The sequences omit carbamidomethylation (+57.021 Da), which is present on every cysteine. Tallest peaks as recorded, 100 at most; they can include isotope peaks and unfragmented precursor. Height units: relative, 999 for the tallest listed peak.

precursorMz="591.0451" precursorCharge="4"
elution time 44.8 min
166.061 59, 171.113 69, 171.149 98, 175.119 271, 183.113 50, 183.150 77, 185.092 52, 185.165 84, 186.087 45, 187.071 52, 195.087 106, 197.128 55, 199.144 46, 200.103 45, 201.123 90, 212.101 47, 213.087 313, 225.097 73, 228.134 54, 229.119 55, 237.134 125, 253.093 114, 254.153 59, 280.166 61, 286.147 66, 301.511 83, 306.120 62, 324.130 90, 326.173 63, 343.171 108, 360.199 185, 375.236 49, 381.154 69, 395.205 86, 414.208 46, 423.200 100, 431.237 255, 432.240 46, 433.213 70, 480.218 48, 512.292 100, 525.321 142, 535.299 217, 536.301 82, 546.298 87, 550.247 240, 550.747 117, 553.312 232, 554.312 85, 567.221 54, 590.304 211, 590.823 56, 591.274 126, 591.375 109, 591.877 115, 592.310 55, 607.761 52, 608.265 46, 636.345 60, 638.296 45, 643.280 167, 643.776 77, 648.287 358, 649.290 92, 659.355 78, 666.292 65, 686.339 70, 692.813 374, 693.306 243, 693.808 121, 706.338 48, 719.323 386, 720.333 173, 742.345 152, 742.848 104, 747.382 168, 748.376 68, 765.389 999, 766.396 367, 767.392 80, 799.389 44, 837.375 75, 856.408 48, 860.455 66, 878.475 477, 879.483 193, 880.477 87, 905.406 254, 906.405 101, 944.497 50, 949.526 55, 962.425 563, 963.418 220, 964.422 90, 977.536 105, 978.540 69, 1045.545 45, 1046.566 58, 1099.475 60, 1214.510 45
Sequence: EGRPLPDLVVADHGWAGCAGQR (very high)
Bond coverage: 17 of 21
Ion assignments: 765.389 -> b7, 962.425 -> y9, 878.475 -> b8, 719.323 -> y7, 692.813 -> y13 2+, 766.396 -> b7 13C, 648.287 -> y6, 213.087 -> int(PD), 175.119 -> y1, 431.237 -> y4, 905.406 -> y8, 550.247 -> y10 2+, 553.312 -> b5, 535.299 -> b5-H2O, 879.483 -> b8 13C, 360.199 -> y3, 720.333 -> y7 13C, 747.382 -> b7-H2O, 643.280 -> y12 2+, 742.345 -> y14 2+, 550.747 -> y10 2+ 13C, 253.093 -> int(DH), 343.171 -> b3, 195.087 -> int(HG), 977.536 -> b9, 742.848 -> y14 2+ 13C, 906.405 -> y8 13C, 423.200 -> b4-NH3, 171.149 -> int(VV-CO), 649.290 -> y6 13C, 201.123 -> int(DL-CO), 324.130 -> int(ADH), 554.312 -> b5 13C, 536.301 -> b5-H2O 13C, 767.392 -> b7 13C2, 643.776 -> y12 2+ 13C, 225.097 -> int(DH-CO), 381.154 -> int(ADHG), 978.540 -> b9 13C, 171.113 -> int(VA), 286.147 -> y2-NH3, 860.455 -> b8-H2O, 326.173 -> int(LPD), 1099.475 -> y10, 229.119 -> int(DL), 185.092 -> int(PD-CO), 607.761 -> y11 2+, 187.071 -> b2, 856.408 -> y16 2+, 212.101 -> b4-NH3 2+, 199.144 -> int(VV), 608.265 -> y11 2+ 13C, 414.208 -> y4-NH3, 432.240 -> y4 13C, 1214.510 -> y11, 186.087 -> int(GQ)

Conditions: Sample: Streptomyces peucetius subsp. caesius. Peptides were produced with trypsin as the protease. MS2 spectra: HCD, acquired on Q Exactive HF.